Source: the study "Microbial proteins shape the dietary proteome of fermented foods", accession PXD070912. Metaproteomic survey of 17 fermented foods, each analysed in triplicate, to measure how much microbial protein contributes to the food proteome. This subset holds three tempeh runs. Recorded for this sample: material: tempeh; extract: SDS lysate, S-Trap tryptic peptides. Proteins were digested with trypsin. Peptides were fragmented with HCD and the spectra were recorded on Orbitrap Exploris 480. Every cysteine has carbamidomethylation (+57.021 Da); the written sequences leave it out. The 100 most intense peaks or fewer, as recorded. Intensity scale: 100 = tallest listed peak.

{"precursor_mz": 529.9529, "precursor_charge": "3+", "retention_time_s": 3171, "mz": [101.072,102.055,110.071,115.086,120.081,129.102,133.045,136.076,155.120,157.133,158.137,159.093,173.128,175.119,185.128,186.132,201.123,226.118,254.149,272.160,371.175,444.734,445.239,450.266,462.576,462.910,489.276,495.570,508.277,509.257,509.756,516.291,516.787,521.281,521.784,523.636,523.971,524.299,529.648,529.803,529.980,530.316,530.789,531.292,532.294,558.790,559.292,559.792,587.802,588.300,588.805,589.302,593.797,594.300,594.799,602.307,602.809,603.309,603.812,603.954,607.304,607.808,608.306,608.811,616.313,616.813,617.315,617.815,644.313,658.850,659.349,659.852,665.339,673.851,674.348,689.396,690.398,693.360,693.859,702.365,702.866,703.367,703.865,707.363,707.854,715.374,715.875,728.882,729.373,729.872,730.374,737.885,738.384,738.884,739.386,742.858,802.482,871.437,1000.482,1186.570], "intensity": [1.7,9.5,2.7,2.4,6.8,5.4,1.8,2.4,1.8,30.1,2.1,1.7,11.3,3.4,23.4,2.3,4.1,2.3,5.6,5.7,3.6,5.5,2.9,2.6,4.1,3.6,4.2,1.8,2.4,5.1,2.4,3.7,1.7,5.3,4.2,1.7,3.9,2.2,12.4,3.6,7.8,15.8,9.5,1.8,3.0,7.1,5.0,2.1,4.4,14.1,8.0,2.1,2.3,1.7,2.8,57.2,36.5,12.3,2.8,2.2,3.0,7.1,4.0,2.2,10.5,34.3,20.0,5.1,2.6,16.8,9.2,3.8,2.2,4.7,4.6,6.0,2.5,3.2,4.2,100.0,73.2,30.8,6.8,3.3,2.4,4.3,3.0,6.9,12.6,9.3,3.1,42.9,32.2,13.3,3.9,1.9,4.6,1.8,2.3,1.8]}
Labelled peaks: 175.12 (y1); 532.29 (y4); 444.73 (y7++); 509.26 (y8++); 558.79 (y9++); 602.31 (y10++); 658.85 (y11++); 702.37 (y12++); 737.89 (y13++); 185.13 (b2); 272.16 (b3); 707.36 (b13++); 644.31 (y5-NH3); 871.44 (y7-NH3); 1000.48 (y8-NH3); 1186.57 (y10-NH3); 593.80 (y10-NH3++); 693.36 (y12-H2O++); 693.86 (y12-NH3++); 728.88 (y13-H2O++); 729.37 (y13-NH3++); 254.15 (b3-H2O); 157.13 (a2); 173.13 (SI-CO internal); 201.12 (SI internal); 102.06 (imm. E); 158.14 (a2 iso1); 186.13 (b2 iso1); 445.24 (y7++ iso1); 509.76 (y8++ iso1); 559.29 (y9++ iso1); 559.79 (y9++ iso2); 594.30 (y10-NH3++ iso1); 602.81 (y10++ iso1); 603.31 (y10++ iso2); 603.81 (y10++ iso3); 659.35 (y11++ iso1); 659.85 (y11++ iso2); 702.87 (y12++ iso1); 703.37 (y12++ iso2); 703.87 (y12++ iso3); 729.87 (y13-NH3++ iso1); 730.37 (y13-NH3++ iso2); 738.38 (y13++ iso1); 738.88 (y13++ iso2); 739.39 (y13++ iso3)
Likeliest peptide: LASISVENIESNRR (99%)
Modified residues: none | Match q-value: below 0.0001 | Precursor neutral mass: 1586.837 Da